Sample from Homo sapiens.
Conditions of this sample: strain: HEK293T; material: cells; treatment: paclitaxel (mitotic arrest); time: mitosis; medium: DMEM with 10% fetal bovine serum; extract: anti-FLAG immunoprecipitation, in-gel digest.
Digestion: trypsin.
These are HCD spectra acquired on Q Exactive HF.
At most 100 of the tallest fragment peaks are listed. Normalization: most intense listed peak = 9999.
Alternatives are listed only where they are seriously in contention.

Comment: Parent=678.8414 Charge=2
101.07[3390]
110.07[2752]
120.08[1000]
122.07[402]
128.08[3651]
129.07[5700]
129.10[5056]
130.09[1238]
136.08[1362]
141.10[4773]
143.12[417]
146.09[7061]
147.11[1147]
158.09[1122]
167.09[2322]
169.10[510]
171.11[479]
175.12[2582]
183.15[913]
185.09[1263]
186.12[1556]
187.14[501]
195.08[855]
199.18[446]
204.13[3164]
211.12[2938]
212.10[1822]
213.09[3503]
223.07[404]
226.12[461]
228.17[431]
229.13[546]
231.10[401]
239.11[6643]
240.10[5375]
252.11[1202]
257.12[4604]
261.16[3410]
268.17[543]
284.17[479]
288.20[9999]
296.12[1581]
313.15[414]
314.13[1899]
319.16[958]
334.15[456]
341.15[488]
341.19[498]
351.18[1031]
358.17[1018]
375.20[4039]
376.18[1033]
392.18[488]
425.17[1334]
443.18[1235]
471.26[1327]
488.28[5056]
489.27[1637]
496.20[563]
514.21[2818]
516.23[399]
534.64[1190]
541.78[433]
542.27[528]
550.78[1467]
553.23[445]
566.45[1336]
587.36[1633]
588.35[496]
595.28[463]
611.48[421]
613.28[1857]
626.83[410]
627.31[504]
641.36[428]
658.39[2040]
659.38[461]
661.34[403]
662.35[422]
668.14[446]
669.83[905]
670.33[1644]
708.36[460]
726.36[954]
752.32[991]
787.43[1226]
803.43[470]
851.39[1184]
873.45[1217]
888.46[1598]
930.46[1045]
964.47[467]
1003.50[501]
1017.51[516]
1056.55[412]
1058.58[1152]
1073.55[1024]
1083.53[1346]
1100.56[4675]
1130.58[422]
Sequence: unassigned
Neutral mass: 1355.668 Da